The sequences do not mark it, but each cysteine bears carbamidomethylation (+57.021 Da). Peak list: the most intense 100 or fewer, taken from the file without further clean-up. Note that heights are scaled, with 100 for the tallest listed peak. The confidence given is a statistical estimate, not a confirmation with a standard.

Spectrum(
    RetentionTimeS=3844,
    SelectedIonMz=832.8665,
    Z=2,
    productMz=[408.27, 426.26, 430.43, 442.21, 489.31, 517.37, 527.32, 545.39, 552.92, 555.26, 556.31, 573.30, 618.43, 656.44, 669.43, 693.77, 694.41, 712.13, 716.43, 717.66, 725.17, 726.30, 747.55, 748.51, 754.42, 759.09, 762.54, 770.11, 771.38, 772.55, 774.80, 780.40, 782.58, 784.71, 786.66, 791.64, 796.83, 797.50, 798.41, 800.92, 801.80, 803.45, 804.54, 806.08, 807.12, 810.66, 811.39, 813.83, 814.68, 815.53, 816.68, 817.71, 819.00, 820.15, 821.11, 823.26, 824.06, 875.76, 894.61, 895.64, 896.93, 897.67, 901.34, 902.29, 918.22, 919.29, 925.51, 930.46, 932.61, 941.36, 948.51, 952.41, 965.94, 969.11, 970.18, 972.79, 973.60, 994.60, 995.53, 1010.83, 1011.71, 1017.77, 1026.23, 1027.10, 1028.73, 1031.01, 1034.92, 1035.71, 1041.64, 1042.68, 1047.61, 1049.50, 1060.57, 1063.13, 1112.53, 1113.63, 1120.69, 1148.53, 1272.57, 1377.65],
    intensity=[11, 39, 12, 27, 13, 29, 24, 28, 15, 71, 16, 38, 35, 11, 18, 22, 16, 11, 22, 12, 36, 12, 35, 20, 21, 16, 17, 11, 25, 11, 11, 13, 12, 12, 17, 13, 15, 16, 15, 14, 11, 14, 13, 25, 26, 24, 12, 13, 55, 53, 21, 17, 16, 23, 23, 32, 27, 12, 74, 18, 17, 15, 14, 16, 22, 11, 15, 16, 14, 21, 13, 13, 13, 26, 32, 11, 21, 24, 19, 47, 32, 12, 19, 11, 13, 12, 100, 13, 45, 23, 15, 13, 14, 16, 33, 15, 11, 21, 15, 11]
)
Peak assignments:
430.43,y(4)
517.37,y(5)
618.43,y(6)
747.55,y(7)
894.61,y(8)
1041.64,y(9)
1112.53,y(10)
771.38,b(6)
1148.53,b(9)
1377.65,b(12)
754.42,b(6)-NH3
748.51,y(7) isotope
772.55,b(6) isotope
895.64,y(8) isotope
1042.68,y(9) isotope
1113.63,y(10) isotope
Candidates: {"DYNCAFFETSAALR": 0.90}
Modified residues: only the fixed ones | Formula: C73H105N19O24S | Monoisotopic mass: 1663.7301 Da | Mass error: -7.0 ppm | Share of listed intensity explained: 20% | Cleavages seen: 8 of 13 | Species: Mus musculus | Neutral mass: 1663.718 Da

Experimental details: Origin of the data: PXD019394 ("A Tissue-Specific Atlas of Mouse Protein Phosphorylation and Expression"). The specimen is from Mus musculus. Tissue protein extracts separated by SDS-PAGE (65 µg), gel slices digested in-gel with trypsin; phosphopeptides enriched by SCX fractionation and IMAC; LC-MS/MS on LTQ-Velos-Orbitrap. Sample details: run type: fraction series; material: brain; extract: whole proteome, in-gel tryptic digest; fraction: 10. Protease: trypsin. Which fragmentation method? CID. The fragment scans are low resolution (about ±0.5 m/z).